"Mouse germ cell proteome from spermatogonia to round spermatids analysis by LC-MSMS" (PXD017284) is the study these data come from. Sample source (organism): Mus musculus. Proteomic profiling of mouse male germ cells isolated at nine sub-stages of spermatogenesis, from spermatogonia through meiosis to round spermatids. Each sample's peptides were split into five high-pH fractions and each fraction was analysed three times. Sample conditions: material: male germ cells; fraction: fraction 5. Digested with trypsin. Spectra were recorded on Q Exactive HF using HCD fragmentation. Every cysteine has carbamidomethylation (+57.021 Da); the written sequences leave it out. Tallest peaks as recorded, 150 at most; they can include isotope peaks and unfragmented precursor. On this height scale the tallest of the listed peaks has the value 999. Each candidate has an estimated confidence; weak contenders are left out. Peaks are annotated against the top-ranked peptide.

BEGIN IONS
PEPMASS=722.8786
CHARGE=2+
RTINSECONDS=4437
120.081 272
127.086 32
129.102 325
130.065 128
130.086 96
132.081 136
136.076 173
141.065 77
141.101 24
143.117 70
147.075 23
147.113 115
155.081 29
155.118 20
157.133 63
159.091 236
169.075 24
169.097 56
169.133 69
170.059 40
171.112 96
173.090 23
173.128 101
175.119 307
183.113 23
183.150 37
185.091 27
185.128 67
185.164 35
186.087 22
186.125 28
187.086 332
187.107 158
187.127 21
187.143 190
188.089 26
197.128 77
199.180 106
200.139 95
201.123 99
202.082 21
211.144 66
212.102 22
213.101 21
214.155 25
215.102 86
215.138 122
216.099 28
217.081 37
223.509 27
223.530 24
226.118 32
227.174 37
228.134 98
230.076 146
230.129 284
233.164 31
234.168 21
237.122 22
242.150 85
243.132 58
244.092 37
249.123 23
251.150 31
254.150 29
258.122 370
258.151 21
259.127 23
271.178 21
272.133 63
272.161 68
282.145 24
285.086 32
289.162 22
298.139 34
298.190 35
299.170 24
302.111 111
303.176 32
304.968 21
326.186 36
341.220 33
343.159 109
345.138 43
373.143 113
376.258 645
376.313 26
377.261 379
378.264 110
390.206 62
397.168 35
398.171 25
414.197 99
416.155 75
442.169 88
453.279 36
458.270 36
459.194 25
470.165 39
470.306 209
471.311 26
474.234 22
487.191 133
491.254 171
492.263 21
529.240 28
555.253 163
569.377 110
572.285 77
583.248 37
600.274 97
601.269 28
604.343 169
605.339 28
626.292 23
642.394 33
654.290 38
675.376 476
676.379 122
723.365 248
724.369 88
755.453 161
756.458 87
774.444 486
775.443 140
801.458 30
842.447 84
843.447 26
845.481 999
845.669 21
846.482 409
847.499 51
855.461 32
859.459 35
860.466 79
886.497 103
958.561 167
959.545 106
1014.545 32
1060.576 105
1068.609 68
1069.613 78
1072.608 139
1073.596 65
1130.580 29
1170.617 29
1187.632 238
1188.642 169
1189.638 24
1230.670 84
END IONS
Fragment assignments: y_1 +R 175.119 | y_2 +N 289.162 | y_3 +T 390.206 | y_4 +T 491.254 | y_5 +L 604.343 | y_6 +A 675.376 | y_7 +V 774.444 | y_8 +A 845.481 | y_9 +I 958.561 | y_10 +N 1072.608 | y_11 +D 1187.632 | b_2 +AW 258.122 | b_3 +D 373.143 | b_4 +N 487.191 | b_5 +I 600.274 | y_2-NH3 272.133 | y_4-NH3 474.234 | y_11-NH3 1170.617 | b_4-NH3 470.165 | b_5-NH3 583.248 | b_6-NH3 654.290 | a_2 230.129 | a_4 459.194 | AVA internal 242.150 | NIA internal 299.170 | DNI internal 343.159 | DNIA internal 414.197 | WDN internal 416.155 | WDNI internal 529.240 | immonium W 159.091 | b_2 M+1 259.127 | y_6 M+1 676.379 | y_7 M+1 775.443 | y_8 M+1 846.482 | y_11 M+1 1188.642 | y_11 M+2 1189.638
Peptide call: AWDNIAVALTTNR
Est. probability: 0.99
Modified residues: none
Calculated monoisotopic mass: 1443.7470 Da
Mass error: -3.0 ppm
Share of listed intensity explained: 41%
Cleavages seen: 11 of 12
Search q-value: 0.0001
Protein match: Alsin (Als2, Q920R0)
Location: 1311-1323